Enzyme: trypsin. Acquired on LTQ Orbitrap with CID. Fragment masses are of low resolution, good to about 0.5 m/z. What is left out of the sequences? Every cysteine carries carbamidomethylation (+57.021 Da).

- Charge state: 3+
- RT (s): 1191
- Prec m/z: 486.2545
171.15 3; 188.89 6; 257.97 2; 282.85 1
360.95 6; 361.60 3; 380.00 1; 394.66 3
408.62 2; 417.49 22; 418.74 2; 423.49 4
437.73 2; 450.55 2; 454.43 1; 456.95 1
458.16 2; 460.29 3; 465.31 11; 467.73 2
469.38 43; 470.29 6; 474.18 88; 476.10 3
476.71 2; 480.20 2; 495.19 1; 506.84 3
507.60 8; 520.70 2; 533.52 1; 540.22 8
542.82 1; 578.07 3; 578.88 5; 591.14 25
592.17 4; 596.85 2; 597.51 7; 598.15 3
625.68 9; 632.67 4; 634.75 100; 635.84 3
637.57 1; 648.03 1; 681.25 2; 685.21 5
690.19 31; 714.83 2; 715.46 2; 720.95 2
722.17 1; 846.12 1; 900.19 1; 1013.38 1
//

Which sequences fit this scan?
#1 STSPALGKGYNSFK (99%)

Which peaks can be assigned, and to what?
171.15,b2-H2O
188.89,b2
394.66,y11+++
507.60,y9++
540.22,b6-NH3
591.14,y11++
625.68,y12-H2O++
634.75,y12++
685.21,y13++